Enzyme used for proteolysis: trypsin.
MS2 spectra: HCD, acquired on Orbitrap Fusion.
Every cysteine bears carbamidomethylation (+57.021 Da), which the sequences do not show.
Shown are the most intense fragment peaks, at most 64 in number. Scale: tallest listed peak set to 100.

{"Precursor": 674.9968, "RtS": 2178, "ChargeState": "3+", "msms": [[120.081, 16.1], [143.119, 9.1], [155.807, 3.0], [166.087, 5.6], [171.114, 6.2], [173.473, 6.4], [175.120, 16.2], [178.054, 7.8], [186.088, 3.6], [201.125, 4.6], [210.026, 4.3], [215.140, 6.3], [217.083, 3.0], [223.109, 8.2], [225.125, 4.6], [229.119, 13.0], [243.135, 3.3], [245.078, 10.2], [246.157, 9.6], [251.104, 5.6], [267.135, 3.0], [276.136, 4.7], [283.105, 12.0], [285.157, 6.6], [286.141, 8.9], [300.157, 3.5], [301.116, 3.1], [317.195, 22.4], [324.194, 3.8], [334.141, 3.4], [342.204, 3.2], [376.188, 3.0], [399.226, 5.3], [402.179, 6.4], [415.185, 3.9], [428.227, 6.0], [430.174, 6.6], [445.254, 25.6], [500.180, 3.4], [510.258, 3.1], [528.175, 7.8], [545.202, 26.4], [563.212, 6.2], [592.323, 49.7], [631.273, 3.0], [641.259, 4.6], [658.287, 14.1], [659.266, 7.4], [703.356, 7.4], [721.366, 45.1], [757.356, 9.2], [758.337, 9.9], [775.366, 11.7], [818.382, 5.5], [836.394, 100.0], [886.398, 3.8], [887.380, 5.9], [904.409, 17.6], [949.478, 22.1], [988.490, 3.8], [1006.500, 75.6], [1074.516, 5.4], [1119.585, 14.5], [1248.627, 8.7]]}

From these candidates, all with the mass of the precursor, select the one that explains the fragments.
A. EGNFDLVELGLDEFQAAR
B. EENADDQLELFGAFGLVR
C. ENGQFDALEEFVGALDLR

A = EGNFDLVELGLDEFQAAR. How many b and y ions does each candidate match? 16 for A, 1 for B and 2 for C.

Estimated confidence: 99%
Peak assignments:
F immonium	120.081
internal-LG-CO	143.119
internal-LG	171.114
y1	175.120
internal-DL-CO	201.125
internal-EL-CO	215.140
internal-DE-CO	217.083
internal-EL-H2O	225.125
internal-DL	229.119
internal-EL	243.135
internal-DE	245.078
y2	246.157
internal-FQ	276.136
b3-H2O	283.105
internal-GLD	286.141
internal-ELG	300.157
b3	301.116
y3	317.195
internal-LVE-H2O	324.194
internal-LVE	342.204
internal-FDL	376.188
internal-VELG	399.226
internal-GLDE	415.185
y4-NH3	428.227
b4-H2O	430.174
y4	445.254
b5-H2O	545.202
b5	563.212
y5	592.323
b6-H2O	658.287
b6-NH3	659.266
y6-H2O	703.356
y6	721.366
b7-H2O	757.356
b7-NH3	758.337
b7	775.366
y7-H2O	818.382
y7	836.394
b8-H2O	886.398
b8-NH3	887.380
b8	904.409
y8	949.478
y9-H2O	988.490
y9	1006.500
b10	1074.516
y10	1119.585
y11	1248.627